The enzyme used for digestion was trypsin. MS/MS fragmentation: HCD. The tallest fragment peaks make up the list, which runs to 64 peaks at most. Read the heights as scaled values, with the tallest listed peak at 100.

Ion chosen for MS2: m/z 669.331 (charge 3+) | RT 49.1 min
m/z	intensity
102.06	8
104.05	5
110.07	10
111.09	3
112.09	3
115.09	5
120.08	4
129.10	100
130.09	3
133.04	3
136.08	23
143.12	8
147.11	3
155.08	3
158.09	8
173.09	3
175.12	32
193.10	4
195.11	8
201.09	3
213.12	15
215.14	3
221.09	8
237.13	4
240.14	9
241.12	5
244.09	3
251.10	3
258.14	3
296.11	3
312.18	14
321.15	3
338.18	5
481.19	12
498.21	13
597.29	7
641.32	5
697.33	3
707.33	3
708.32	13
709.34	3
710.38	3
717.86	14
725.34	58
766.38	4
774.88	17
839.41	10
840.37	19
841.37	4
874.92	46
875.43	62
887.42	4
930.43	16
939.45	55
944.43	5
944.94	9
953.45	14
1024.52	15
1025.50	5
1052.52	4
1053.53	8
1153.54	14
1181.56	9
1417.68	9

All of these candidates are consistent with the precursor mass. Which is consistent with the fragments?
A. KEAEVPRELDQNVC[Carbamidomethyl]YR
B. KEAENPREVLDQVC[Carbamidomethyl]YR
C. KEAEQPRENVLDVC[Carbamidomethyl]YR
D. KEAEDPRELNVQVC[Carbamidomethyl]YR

KEAENPREVLDQVC[Carbamidomethyl]YR (B). The number of matched b and y ions is 10 for A, 17 for B, 9 for C and 11 for D.

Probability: 99%
Ions assigned:
- y1, 175.12
- y2, 338.18
- y3, 498.21
- y4, 597.29
- y5, 725.34
- y6, 840.37
- y7, 953.45
- y8, 1052.52
- y9, 1181.56
- y11 2+, 717.86
- y12 2+, 774.88
- y13 2+, 839.41
- y14 2+, 874.92
- y15 2+, 939.45
- b2, 258.14
- b9, 1053.53
- b11 2+, 641.32
- y1-NH3, 158.09
- y2-NH3, 321.15
- y3-NH3, 481.19
- y5-NH3, 708.32
- y11-NH3, 1417.68
- y12-NH3 2+, 766.38
- y15-H2O 2+, 930.43
- b2-H2O, 240.14
- b2-NH3, 241.12
- EA-CO internal, 173.09
- EA internal, 201.09
- EN internal, 244.09
- PREVLD internal, 710.38
- immonium E, 102.06
- immonium R-NH3, 112.09
- immonium C(cam), 133.04
- immonium Y, 136.08
- y14 2+ isotope, 875.43